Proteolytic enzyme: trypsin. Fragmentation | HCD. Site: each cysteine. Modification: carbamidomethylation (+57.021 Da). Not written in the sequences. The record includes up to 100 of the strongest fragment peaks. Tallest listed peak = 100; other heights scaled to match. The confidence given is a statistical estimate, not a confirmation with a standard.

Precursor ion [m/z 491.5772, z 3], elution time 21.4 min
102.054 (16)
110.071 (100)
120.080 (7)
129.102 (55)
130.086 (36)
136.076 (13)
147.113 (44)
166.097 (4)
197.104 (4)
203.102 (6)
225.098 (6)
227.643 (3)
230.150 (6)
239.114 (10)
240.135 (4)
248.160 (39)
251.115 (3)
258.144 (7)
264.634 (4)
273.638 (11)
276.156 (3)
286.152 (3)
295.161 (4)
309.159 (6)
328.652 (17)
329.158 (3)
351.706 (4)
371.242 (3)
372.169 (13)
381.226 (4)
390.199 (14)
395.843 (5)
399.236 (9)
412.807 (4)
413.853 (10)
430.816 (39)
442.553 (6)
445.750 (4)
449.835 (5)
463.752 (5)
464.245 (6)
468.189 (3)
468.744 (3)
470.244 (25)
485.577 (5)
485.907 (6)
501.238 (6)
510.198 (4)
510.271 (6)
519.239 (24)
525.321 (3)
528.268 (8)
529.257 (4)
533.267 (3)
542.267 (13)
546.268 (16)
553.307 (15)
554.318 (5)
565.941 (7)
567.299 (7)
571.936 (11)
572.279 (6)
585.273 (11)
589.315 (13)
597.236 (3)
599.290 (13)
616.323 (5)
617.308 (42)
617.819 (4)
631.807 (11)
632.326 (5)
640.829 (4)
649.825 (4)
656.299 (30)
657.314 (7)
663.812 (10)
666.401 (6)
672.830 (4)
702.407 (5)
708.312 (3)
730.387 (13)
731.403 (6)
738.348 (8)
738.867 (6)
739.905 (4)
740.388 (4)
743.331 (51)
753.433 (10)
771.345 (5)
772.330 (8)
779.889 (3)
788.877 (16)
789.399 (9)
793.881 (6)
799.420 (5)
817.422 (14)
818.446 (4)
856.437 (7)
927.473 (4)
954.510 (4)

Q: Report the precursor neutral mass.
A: 1471.710 Da, where the mass equals 3 times (m/z − 1.00728).

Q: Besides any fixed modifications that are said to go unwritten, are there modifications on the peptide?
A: Yes, specifically oxidation on M4.

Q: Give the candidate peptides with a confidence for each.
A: {"ERLM(ox)ALSHENEK": "99%"}

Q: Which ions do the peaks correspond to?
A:
- 102.054: a1
- 110.071: immonium H
- 129.102: y1-H2O
- 130.086: y1-NH3
- 147.113: y1
- 197.104: internal SH-CO
- 225.098: internal SH
- 251.115: y4-H2O^2
- 258.144: y2-H2O
- 264.634: b4-H2O^2
- 273.638: b4^2
- 276.156: y2
- 286.152: b2
- 309.159: b5^2
- 328.652: y5^2
- 371.242: a3
- 372.169: y6^2
- 381.226: b3-H2O
- 390.199: y3
- 399.236: b3
- 468.744: b8-H2O^2
- 470.244: parent-CH4SO^3
- 485.577: parent-H2O^3
- 485.907: parent-NH3^3
- 519.239: y4
- 528.268: b4-H2O
- 533.267: b9-H2O^2
- 542.267: b9^2
- 546.268: b4
- 553.307: b5-CH4SO
- 589.315: a5
- 599.290: b10^2
- 617.308: b5
- 656.299: y5
- 663.812: b11^2
- 730.387: b6
- 743.331: y6
- 799.420: b7-H2O
- 817.422: b7

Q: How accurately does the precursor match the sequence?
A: Error in ppm: +0.6 (calculated m/z 491.5769).

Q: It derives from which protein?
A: Optineurin (OPTN, Q96CV9), residues 95 to 106.

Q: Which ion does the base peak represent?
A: The ion at m/z 110.071 is immonium H, corresponding to the immonium ion of histidine.

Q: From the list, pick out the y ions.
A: y1, y2, y3, y4, y5 and y6.